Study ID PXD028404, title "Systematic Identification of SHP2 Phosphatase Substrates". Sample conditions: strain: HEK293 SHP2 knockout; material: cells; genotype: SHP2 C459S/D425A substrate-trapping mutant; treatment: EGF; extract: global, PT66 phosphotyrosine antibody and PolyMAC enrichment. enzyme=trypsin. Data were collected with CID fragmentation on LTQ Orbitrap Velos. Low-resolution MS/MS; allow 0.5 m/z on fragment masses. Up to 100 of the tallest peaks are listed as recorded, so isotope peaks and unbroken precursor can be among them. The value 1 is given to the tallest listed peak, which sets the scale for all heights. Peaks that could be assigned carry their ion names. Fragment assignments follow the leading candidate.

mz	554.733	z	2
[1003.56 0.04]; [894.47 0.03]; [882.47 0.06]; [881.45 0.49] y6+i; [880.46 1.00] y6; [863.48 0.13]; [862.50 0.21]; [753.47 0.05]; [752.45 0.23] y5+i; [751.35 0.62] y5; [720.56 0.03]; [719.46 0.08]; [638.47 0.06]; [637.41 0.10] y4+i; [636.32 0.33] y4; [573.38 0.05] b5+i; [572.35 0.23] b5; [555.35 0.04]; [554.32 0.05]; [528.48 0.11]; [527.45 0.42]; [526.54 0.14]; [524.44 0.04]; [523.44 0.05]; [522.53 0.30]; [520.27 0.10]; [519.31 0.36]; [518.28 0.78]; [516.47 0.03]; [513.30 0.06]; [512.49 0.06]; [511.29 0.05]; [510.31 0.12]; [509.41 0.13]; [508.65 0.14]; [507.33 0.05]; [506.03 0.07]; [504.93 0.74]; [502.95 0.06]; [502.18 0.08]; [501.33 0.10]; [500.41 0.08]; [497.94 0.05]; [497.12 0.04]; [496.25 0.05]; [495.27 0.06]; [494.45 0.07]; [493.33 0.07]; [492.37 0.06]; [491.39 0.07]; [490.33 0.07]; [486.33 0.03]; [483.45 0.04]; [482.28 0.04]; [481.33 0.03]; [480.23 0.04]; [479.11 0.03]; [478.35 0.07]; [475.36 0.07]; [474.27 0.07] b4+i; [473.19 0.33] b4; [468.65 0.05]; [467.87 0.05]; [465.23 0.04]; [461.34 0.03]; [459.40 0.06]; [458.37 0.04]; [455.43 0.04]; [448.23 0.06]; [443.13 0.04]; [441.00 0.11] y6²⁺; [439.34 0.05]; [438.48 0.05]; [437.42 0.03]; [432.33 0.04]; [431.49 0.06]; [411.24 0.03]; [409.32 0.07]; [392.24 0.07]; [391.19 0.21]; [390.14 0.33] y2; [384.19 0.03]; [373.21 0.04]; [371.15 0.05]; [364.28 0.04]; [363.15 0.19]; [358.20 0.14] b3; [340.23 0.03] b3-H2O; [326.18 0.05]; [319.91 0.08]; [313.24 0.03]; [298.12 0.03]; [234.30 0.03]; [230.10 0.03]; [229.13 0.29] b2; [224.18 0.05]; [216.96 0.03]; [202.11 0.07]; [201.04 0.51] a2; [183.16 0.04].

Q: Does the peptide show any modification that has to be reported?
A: Yes (phosphorylation on Y7).

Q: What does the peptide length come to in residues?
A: A total of 8 residues.

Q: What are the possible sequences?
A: DIEDVFY[Phospho]K
Conf.: 0.99

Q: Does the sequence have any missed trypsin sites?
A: No missed cleavages.

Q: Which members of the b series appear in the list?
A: b2, b3, b4 and b5.

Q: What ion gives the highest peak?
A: What appears at m/z 880.46 is y6, namely the last 6 residues (EDVFYK), charge 1+.

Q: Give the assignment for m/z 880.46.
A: You are looking at y6 at m/z 880.46, which corresponds to the last 6 residues (EDVFYK), charge 1+.